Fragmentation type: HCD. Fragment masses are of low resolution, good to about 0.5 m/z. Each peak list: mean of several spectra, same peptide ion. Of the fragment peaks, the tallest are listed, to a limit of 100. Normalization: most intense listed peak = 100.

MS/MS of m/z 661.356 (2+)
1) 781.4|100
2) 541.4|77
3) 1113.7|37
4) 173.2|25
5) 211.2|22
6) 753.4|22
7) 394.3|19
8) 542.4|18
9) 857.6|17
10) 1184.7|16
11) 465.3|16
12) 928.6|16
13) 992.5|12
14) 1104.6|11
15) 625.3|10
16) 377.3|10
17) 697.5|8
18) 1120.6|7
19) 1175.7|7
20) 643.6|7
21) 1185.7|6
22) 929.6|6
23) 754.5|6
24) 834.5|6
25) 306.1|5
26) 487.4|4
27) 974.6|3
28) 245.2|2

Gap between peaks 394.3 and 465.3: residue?
The observed gap, 71.0, agrees with the residue mass of alanine (A), 71.0.

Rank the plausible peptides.
HANAAC[+57.0215]GVPILAK
P(correct): 99%

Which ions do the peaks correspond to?
306.1  b3-NH3
377.3  b4-NH3
394.3  b4
465.3  b5
487.4  b10-H2O++
541.4  y5
542.4  y5 M+1
625.3  b6
697.5  y7
753.4  a8
781.4  b8
857.6  y8
928.6  y9
929.6  y9 M+1
974.6  b10-NH3
1104.6  b11
1113.7  y11
1175.7  b12
1184.7  y12
1185.7  y12 M+1

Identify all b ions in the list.
b4, b5, b6, b8, b11 and b12.

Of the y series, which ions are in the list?
y5, y7, y8, y9, y11 and y12.

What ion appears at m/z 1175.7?
m/z 1175.7 is b12: the first 12 residues (HANAACGVPILA), charge 1+.

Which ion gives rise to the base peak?
The peak at m/z 781.4 belongs to b8, i.e. the first 8 residues (HANAACGV), charge 1+.